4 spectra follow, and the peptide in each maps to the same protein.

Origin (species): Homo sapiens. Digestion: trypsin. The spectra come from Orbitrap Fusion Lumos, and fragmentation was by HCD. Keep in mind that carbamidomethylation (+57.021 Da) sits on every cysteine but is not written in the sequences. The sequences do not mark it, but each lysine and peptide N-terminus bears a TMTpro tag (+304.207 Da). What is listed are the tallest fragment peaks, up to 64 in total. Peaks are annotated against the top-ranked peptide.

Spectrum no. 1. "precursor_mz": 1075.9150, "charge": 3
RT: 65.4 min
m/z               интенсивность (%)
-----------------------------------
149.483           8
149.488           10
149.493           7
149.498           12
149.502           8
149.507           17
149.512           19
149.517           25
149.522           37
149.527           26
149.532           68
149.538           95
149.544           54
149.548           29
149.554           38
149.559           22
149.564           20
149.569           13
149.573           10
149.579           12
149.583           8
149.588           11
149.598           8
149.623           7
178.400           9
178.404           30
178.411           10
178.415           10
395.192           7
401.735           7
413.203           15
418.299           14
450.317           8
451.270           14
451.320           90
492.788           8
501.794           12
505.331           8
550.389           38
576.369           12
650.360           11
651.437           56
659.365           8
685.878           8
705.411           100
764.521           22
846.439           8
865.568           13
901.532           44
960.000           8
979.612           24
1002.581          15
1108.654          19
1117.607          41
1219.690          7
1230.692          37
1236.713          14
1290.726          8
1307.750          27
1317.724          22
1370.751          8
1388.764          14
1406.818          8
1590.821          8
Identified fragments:
451.32 → y1
550.39 → y2
651.44 → y3
764.52 → y4
865.57 → y5
979.61 → y6
1108.65 → y7
1236.71 → y8
1307.75 → y9
1406.82 → y10
418.30 → b1
505.33 → b2
576.37 → b3
705.41 → b4
901.53 → b6
1002.58 → b7
1117.61 → b8
1230.69 → b9
1317.72 → b10
1388.76 → b11
1590.82 → b13
1219.69 → y8-NH3
1290.73 → y9-NH3
1370.75 → b11-H2O
413.20 → int. PVTD
Peptide candidates:
1. LSAEPVTDLSASDTQVAQENTLTVK (prob. 99%)

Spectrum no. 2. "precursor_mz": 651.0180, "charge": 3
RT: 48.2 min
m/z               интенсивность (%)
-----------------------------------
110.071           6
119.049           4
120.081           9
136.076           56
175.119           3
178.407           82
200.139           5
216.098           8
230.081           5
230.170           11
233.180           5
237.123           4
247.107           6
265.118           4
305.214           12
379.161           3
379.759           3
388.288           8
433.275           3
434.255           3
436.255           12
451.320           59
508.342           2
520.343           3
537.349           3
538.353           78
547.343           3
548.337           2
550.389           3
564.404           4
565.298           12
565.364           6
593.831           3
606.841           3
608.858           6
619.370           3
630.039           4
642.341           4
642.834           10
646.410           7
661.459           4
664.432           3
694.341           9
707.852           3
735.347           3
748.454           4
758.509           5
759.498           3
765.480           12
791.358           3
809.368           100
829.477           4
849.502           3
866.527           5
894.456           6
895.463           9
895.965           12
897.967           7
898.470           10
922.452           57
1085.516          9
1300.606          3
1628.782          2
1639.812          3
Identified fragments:
451.32 → y1
538.35 → y2
765.48 → y4
866.53 → y5
436.26 → b1
565.30 → b2
694.34 → b3
809.37 → b4
922.45 → b5
1085.52 → b6
1300.61 → b8
520.34 → y2-H2O
748.45 → y4-NH3
849.50 → y5-NH3
791.36 → b4-H2O
894.46 → a5
216.10 → int. TN
237.12 → int. YT-CO
247.11 → int. YT-H2O
265.12 → int. YT
379.16 → int. YTN
136.08 → immonium Y
305.21 → intact tag
Peptide candidates:
1. MEEDIYTNLSK (prob. 99%)

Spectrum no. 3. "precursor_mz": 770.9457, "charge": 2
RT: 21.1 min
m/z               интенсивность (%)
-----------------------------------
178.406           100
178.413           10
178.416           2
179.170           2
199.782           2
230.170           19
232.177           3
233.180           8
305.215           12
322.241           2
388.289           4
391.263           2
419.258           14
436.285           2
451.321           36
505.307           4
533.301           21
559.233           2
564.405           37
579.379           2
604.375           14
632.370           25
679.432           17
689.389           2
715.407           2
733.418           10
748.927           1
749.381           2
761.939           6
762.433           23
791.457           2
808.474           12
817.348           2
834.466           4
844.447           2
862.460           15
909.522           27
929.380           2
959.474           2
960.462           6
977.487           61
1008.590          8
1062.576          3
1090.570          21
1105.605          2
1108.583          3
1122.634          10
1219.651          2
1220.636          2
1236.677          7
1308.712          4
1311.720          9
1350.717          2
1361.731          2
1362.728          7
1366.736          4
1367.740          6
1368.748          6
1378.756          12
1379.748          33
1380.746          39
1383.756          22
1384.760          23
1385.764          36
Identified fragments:
451.32 → y1
564.41 → y2
679.43 → y3
808.47 → y4
909.52 → y5
1008.59 → y6
1122.63 → y7
419.26 → b1
533.30 → b2
632.37 → b3
733.42 → b4
862.46 → b5
977.49 → b6
1090.57 → b7
1105.61 → y7-NH3
715.41 → b4-H2O
844.45 → b5-H2O
959.47 → b6-H2O
960.46 → b6-NH3
391.26 → a1
505.31 → a2
604.38 → a3
834.47 → a5
1062.58 → a7
761.94 → p-H2O^2
762.43 → p-NH3^2
305.22 → intact tag
Peptide candidates:
1. NNVTEDIK (prob. 99%)

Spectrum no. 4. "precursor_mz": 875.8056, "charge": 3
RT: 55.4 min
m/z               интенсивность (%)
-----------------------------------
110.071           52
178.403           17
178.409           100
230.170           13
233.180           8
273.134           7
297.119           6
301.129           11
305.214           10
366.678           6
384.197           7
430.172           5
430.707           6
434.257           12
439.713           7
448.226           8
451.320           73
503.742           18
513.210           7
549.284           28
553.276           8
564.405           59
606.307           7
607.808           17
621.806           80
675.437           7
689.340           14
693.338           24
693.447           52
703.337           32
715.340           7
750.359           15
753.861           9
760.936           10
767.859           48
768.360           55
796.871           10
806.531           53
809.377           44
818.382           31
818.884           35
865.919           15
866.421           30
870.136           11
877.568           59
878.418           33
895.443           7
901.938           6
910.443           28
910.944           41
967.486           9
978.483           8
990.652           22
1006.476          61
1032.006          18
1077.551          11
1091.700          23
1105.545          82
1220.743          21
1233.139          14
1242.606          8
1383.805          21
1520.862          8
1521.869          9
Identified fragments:
451.32 → y1
564.41 → y2
693.45 → y3
806.53 → y4
877.57 → y5
990.65 → y6
1091.70 → y7
1220.74 → y8
1383.81 → y9
1520.86 → y10
760.94 → y10^2
434.26 → b1
549.28 → b2
606.31 → b3
693.34 → b4
750.36 → b5
878.42 → b6
1006.48 → b7
1105.55 → b8
1242.61 → b9
621.81 → b9^2
703.34 → b10^2
767.86 → b11^2
818.38 → b12^2
910.44 → b14^2
675.44 → y3-H2O
809.38 → b12-H2O^2
865.92 → b13-H2O^2
901.94 → b14-NH3^2
978.48 → a7
1077.55 → a8
870.14 → p-NH3^3
273.13 → int. HY-CO
301.13 → int. HY
430.17 → int. HYE
110.07 → immonium H
305.21 → intact tag
768.36 → b11^2+i
818.88 → b12^2+i
866.42 → b13-H2O^2+i
910.94 → b14^2+i
1521.87 → y10+i
Peptide candidates:
1. EDGSGQQVHYETLALELK (prob. 99%)

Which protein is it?
Nesprin-2 (SYNE2, Q8WXH0).